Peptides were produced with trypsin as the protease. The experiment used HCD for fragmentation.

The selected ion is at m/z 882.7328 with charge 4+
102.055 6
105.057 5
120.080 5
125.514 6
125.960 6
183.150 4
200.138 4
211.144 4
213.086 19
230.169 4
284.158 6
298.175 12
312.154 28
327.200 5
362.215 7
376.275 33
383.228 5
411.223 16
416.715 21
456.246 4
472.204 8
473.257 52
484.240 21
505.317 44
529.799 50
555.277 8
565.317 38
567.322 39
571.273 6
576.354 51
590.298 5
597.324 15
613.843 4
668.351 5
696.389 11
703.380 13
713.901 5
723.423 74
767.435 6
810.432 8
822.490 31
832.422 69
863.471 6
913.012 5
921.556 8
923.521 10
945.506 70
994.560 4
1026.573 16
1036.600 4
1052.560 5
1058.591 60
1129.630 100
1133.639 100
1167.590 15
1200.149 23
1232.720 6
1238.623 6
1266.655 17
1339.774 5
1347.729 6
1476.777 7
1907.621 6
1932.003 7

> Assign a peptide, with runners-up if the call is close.
  (tmt)-DTGSIEIIAPLSGEIVNIEDVPDVVFAEK(tmt) [90%]

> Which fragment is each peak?
* 102.055 = imm E
* 120.080 = imm F
* 183.150 = internal-PL-CO
* 211.144 = internal-PL
* 213.086 = internal-PD
* 230.169 = intact tag
* 298.175 = internal-PLS
* 312.154 = internal-DVP
* 327.200 = internal-IVN
* 362.215 = y(4)++
* 376.275 = y(1)
* 411.223 = internal-VPDV
* 456.246 = internal-EIVN
* 472.204 = internal-NIED
* 484.240 = internal-PLSGE
* 505.317 = y(2)
* 567.322 = y(8)++
* 576.354 = y(3)
* 590.298 = b(4)
* 597.324 = internal-PLSGEI
* 703.380 = b(5)
* 723.423 = y(4)
* 822.490 = y(5)
* 832.422 = b(6)
* 921.556 = y(6)
* 945.506 = b(7)
* 1058.591 = b(8)
* 1129.630 = b(9)
* 1133.639 = y(8)
* 1200.149 = y(20)++
* 1339.774 = b(11)
* 1347.729 = y(10)
* 1476.777 = y(11)

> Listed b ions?
b4, b5, b6, b7, b8, b9 and b11.

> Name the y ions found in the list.
y1, y2, y3, y4, y5, y6, y8, y10, y11 and y20.

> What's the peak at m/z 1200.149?
That peak, m/z 1200.149, is y(20)++: the last 20 residues (PLSGEIVNIEDVPDVVFAEK), charge 2+.

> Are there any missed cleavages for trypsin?
No missed sites.